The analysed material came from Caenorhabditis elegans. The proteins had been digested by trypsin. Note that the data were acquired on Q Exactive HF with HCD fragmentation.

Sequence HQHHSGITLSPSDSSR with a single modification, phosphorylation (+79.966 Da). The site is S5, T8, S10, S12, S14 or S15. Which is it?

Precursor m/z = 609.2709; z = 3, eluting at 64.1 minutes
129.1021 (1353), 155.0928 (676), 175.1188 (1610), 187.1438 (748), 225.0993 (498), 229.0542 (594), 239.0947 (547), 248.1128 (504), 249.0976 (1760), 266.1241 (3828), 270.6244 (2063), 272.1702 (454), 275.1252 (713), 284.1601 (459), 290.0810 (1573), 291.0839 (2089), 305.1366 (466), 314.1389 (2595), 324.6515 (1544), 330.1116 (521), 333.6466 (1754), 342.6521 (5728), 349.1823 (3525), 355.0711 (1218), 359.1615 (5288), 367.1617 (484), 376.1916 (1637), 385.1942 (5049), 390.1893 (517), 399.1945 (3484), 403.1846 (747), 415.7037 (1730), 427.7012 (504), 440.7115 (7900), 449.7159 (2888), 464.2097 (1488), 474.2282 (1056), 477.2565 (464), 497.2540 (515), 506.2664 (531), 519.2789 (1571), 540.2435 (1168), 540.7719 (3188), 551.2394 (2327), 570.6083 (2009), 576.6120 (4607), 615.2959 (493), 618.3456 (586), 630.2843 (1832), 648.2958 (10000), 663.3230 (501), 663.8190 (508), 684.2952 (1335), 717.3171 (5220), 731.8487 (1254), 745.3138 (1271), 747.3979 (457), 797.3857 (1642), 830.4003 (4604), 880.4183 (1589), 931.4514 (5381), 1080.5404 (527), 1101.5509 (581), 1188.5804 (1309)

S10, not T8, is consistent with b8++ at 449.7159 and b9++ at 506.2664. The ion evidence from y6++ at 324.6515, y5 at 551.2394 and y6 at 648.2958 matches a modified S10 and not a modification on S12. S10, not S14, is consistent with y3 at 349.1823, y5 at 551.2394 and y6 at 648.2958. HQHHSGITLS(ph)PSDSSR, with S10 as the site.

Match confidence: very strong, 99%
Peaks accounted for: 175.1188 -> y1; 225.0993 -> HS internal; 248.1128 -> b2-H2O; 249.0976 -> b2-NH3; 266.1241 -> b2; 270.6244 -> b4++; 275.1252 -> HH internal; 305.1366 -> b5-H2O++; 314.1389 -> b5++; 324.6515 -> y6++; 333.6466 -> b6-H2O++; 342.6521 -> b6++; 349.1823 -> y3; 359.1615 -> y7-H3PO4++; 390.1893 -> b7-H2O++; 399.1945 -> b7++; 403.1846 -> b3; 415.7037 -> y8-H3PO4++; 440.7115 -> b8-H2O++; 449.7159 -> b8++; 464.2097 -> y4; 497.2540 -> b9-H2O++; 506.2664 -> b9++; 540.2435 -> b4; 540.7719 -> b10-H3PO4++; 551.2394 -> y5; 576.6120 -> parent-H3PO4+++; 630.2843 -> y6-H2O; 648.2958 -> y6; 663.3230 -> y13-H3PO4++; 663.8190 -> y13-H3PO4++ iso1; 684.2952 -> b6; 717.3171 -> y7-H3PO4; 731.8487 -> y14-H3PO4++; 797.3857 -> b7; 830.4003 -> y8-H3PO4; 880.4183 -> b8-H2O; 931.4514 -> y9-H3PO4; 1080.5404 -> b10-H3PO4; 1101.5509 -> y11-H3PO4; 1188.5804 -> y12-H3PO4